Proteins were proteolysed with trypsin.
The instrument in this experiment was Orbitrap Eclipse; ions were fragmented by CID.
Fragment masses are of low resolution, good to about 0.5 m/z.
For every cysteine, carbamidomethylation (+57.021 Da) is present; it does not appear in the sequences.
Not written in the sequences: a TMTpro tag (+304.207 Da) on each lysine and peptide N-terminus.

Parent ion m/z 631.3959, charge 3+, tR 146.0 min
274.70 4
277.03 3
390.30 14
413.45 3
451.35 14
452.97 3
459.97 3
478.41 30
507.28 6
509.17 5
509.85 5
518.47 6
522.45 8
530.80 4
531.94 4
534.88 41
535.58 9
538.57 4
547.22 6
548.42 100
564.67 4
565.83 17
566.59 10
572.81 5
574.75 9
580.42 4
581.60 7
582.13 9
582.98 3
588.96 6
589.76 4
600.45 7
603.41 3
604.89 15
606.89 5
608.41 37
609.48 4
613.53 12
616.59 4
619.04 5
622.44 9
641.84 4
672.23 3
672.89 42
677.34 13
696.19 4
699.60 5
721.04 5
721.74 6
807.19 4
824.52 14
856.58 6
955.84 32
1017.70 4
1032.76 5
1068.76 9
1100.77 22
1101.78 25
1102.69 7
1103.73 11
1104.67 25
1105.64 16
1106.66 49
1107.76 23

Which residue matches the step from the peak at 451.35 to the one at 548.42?
For a gap of 97.07, the match is proline (P), with residue mass 97.05.

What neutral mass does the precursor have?
1891.166 Da = 3 × (m/z − 1.00728).

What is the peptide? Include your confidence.
LLDPLVLFEPK (0.99)

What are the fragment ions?
* 451.35 = y1 +K
* 548.42 = y2 +P
* 274.70 = y2 2+
* 677.34 = y3 +E
* 824.52 = y4 +F
* 856.58 = b5
* 955.84 = b6 +V
* 478.41 = b6 2+
* 1068.76 = b7 +L
* 534.88 = b7 2+
* 608.41 = b8 2+ +F
* 672.89 = b9 2+ +E
* 390.30 = a1

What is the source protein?
BLOC-2 complex member HPS5 (Hps5, P59438), residues 622 to 632; the same sequence is also encoded elsewhere (other genes: 1).

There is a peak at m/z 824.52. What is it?
m/z 824.52 is assigned as y4, that is, the last 4 residues (FEPK), charge 1+.